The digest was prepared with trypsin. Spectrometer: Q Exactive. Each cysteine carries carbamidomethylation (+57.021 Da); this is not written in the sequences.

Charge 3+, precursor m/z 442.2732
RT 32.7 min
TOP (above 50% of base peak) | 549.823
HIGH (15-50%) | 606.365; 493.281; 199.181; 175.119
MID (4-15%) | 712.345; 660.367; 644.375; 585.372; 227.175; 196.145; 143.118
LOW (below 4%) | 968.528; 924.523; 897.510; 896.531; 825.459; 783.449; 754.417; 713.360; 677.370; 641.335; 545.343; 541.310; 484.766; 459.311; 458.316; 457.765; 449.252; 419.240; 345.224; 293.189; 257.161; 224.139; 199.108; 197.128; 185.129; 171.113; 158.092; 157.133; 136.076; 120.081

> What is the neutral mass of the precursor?
From (m/z − 1.00728) × 3 we get 1323.798 Da.

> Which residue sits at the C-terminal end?
Arginine, R.

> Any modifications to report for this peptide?
No.

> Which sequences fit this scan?
ILIANRGEIAVR [99%]

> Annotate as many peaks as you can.
y1+ = 175.119 | y3+ = 345.224 | y6+ = 644.375 | y8++ = 457.765 | y9++ = 493.281 | y10++ = 549.823 | y11++ = 606.365 | b2+ = 227.175 | y1-NH3+ = 158.092 | y2-NH3+ = 257.161 | y7-NH3+ = 783.449 | y8-NH3++ = 449.252 | y9-NH3+ = 968.528 | y9-NH3++ = 484.766 | y10-NH3++ = 541.310 | a2+ = 199.181 | internal AV-CO = 143.118 | internal IA-CO = 157.133 | internal AV = 171.113 | internal IA = 185.129

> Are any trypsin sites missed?
1, namely after R6.

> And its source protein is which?
biotin carboxylase (accC, Q0RRE8), residues 4 to 15.

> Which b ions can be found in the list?
b2.